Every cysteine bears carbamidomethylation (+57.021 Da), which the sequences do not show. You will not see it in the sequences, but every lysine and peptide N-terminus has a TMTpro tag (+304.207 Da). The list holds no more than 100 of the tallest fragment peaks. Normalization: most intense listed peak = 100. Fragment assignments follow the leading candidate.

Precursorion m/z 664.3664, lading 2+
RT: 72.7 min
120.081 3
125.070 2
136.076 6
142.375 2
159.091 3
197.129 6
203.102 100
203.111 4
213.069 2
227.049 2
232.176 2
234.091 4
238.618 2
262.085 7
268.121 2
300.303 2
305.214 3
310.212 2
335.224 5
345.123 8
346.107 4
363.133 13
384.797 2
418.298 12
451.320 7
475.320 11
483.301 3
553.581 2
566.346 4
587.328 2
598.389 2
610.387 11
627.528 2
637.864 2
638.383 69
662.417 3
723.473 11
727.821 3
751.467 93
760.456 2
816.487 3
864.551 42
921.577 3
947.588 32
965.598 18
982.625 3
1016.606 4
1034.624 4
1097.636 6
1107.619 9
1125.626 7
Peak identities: 203.10 (y2 +PS) | 363.13 (y3 +C) | 418.30 (b1 +L) | 475.32 (b2 +G) | 638.38 (b3 +Y) | 751.47 (b4 +I) | 864.55 (b5 +L) | 965.60 (b6 +T) | 1125.63 (b7 +C) | 345.12 (y3-H2O) | 947.59 (b6-H2O) | 1107.62 (b7-H2O) | 610.39 (a3) | 723.47 (a4) | 1097.64 (a7) | 234.09 (internal TC-CO) | 262.09 (internal TC) | 136.08 (immonium Y) | 305.21 (cleaved tag)
Best match: LGYILTCPS (0.99)
PTMs: only the fixed ones; Molecular formula: C54[13C]7H99N11[15N]2O17S; Error: +0.3 ppm; Share of listed intensity explained: 83%; Backbone bonds with an ion: 7 of 8; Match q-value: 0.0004; Measured neutral mass: 1326.718 Da; Termini: one end was not made by the enzyme

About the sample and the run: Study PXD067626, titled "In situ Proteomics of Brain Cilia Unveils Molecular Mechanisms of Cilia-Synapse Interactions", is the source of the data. Source organism: Mus musculus. Conditions of this sample: extract: streptavidin-enriched biotinylated proteins; fraction: fraction 9. Proteins were subjected to digestion with trypsin. Peptides were fragmented with HCD.